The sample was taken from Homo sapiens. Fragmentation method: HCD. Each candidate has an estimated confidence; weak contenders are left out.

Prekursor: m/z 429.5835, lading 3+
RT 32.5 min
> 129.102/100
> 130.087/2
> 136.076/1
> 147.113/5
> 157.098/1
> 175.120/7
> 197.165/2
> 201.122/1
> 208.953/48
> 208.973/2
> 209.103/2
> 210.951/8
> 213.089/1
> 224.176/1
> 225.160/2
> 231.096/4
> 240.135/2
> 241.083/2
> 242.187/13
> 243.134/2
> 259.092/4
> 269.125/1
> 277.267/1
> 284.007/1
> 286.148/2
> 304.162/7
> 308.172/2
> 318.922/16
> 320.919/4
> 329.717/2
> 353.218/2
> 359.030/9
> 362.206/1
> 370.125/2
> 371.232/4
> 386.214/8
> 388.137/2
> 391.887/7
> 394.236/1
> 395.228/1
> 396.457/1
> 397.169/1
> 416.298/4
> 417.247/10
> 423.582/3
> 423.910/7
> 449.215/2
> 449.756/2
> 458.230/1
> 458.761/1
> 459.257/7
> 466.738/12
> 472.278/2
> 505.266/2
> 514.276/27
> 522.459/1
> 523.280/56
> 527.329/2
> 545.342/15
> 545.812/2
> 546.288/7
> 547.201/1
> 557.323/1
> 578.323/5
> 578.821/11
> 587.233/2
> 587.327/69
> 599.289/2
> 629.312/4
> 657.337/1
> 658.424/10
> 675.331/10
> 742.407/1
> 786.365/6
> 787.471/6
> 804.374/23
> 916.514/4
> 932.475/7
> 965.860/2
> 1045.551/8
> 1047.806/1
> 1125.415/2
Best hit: LKEEEIERLK
Confidence: 90%
Modified residues: none | Molecular formula: C56H99N15O19 | Theoretical neutral mass: 1285.7242 Da | Mass error: +3.5 ppm | Explained intensity: 62% | Cleavages seen: 9 of 9 | Measured neutral mass: 1285.729 Da
Labelled peaks:
* 129.10 = y1-18
* 130.09 = y1-17
* 147.11 = y1
* 224.18 = b2-18
* 225.16 = b2-17
* 231.10 = int. EE-28
* 241.08 = int. EE-18
* 242.19 = b2
* 243.13 = int. EI
* 259.09 = int. EE
* 329.72 = y5^2
* 353.22 = b3-18
* 370.13 = int. EEE-18
* 371.23 = b3
* 388.14 = int. EEE
* 391.89 = y9^3
* 394.24 = y6^2
* 416.30 = y3
* 423.58 = precursor-18^3
* 423.91 = precursor-17^3
* 449.76 = y7-18^2
* 458.76 = y7^2
* 505.27 = b8-18^2
* 514.28 = b8^2
* 523.28 = y8^2
* 527.33 = y4-18
* 545.34 = y4
* 578.32 = y9-18^2
* 578.82 = y9-17^2
* 587.33 = y9^2
* 629.31 = b5
* 658.42 = y5
* 742.41 = b6
* 787.47 = y6
* 916.51 = y7
* 1045.55 = y8